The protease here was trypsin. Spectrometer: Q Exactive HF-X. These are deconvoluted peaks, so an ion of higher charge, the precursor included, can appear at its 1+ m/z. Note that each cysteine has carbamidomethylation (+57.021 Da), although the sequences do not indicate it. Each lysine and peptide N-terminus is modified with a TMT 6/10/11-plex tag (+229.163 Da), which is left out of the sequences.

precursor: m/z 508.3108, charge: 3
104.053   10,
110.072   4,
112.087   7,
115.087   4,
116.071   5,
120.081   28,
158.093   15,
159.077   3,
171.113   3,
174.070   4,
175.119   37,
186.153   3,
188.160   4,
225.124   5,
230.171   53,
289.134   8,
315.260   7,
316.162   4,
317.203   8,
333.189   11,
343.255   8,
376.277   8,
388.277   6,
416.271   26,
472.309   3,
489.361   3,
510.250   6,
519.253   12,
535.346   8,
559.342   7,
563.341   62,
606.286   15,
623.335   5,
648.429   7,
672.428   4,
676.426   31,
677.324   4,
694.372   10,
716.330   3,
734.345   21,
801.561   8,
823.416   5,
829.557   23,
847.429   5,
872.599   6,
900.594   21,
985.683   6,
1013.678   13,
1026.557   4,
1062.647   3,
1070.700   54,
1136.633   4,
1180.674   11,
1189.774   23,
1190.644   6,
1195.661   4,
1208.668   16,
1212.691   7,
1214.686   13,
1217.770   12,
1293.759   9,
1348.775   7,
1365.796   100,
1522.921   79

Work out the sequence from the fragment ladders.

The precursor sits at m/z 508.3108 with charge 3+, so the neutral mass is 1521.911 Da.

The y ladder begins at 19.018 (water plus a proton) and is read from the C-terminus:
y1 175.119: +156.101 = R
y? 510.250: +335.131 = a gap of unknown composition
y? 623.335: +113.085 = L/I
y? 694.372: +71.037 = A
y? 823.416: +129.044 = E
y? 1180.674: +357.258 = K(+229.16)
Difference between MH+ and the last y ion: 342.24 = L/I with the terminal +229.16

Here is the b series, read from the N-terminus and starting from a proton (1.007):
b1 343.255: +342.248 = L/I with the terminal +229.16
b3 829.557: +486.302 = a gap consistent with E + K(+229.16)
b4 900.594: +71.037 = A
b5 1013.678: +113.084 = L/I
b6 1070.700: +57.022 = G
b7 1217.770: +147.070 = F
The whole peptide (MH+ - H2O) lies 287.14 above the last b ion, matching a gap consistent with M + R, or T + W

Across the two ladders, b 1217.770 to the complement of y 175.119: 131.04 = M

It matches IKEALGFMR, which is 1521.911 Da by calculation. Caveat: nothing in these steps tells L from I.

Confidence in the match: 0.99
Identified fragments: p (1522.921), b6 (1070.700), tag ion (230.171), y1 (175.119), immonium F (120.081), a7 (1189.774), b3 (829.557), b4 (900.594), y1-NH3 (158.093), b5 (1013.678), b7 (1217.770), y8 (1180.674), y6 (694.372), immonium M (104.053), a3 (801.561), y2-NH3 (289.134), b1 (343.255), immonium R-NH3 (112.087), a1 (315.260), a5 (985.683), y4 (510.250), a4 (872.599), y7 (823.416), y5 (623.335)